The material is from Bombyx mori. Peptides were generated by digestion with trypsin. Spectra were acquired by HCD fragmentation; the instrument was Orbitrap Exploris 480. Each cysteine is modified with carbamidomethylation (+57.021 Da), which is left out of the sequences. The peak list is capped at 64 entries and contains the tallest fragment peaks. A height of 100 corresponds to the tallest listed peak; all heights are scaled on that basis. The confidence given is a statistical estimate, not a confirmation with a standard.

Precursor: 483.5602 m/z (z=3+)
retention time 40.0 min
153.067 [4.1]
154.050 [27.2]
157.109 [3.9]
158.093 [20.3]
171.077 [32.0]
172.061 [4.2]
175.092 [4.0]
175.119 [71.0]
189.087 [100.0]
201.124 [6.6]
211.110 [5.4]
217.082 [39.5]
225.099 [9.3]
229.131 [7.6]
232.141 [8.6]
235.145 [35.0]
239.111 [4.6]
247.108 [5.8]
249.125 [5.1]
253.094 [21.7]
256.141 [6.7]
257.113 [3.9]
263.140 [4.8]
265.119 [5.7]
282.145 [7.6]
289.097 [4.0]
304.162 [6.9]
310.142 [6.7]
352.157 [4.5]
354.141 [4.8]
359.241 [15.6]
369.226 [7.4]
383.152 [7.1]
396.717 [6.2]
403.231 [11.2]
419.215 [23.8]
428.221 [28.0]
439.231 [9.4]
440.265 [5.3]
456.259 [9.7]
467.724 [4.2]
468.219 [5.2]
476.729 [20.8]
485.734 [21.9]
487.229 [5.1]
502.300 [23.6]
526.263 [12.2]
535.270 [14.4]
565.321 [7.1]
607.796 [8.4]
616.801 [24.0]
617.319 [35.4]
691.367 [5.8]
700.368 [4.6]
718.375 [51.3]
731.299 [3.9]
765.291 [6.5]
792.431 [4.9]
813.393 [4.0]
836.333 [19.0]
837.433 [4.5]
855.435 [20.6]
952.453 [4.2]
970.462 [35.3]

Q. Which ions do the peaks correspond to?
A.
- y1-H2O, 157.109
- y1-NH3, 158.093
- y1, 175.119
- a2, 189.087
- b2, 217.082
- internal-DH-CO, 225.099
- internal-YV-CO, 235.145
- internal-DH, 253.094
- internal-YV, 263.140
- y2, 304.162
- internal-DHT, 354.141
- y3, 403.231
- y7-H2O++, 419.215
- y7++, 428.221
- y8-H2O++, 476.729
- y8++, 485.734
- y4, 502.300
- y9-H2O++, 526.263
- y9++, 535.270
- y10-H2O++, 607.796
- y10++, 616.801
- y6-H2O, 700.368
- y6, 718.375
- b6, 731.299
- y7, 855.435
- y8-H2O, 952.453
- y8, 970.462

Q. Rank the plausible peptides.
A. SEYVDHTDVVER (0.99)

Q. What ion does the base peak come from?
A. mz=189.087; ion=a2; description=the first 2 residues (SE), charge 1+, minus CO

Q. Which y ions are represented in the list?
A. y1, y2, y3, y4, y6, y7, y8, y9 and y10.